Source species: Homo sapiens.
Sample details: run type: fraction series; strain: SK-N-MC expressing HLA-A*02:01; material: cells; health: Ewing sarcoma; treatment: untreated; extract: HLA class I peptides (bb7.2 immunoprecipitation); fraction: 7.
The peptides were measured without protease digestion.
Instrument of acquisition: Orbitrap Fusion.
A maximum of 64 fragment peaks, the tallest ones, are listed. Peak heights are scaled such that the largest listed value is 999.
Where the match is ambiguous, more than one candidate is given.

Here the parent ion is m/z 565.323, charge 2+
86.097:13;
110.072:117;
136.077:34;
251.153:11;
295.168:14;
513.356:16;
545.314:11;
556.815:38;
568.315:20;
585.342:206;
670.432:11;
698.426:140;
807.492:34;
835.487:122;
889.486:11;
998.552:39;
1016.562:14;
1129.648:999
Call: RLTVDLHYL
Probability: 0.99
Modifications: none; Chemical formula: C52H84N14O14; Monoisotopic mass: 1128.6291 Da; Cleavages seen: 4 of 8; Protein: HAUS augmin-like complex subunit 6 (HAUS6, Q7Z4H7); Residues whose order the peaks leave open: R1-D5
Labelled peaks:
86.097	imm(L/I)
110.072	imm(H)
136.077	imm(Y)
251.153	LH internal
295.168	y2
545.314	y4
556.815	parent-NH3++
568.315	b5-NH3
585.342	b5
670.432	a6
698.426	b6
807.492	a7
835.487	b7
998.552	b8
1129.648	parent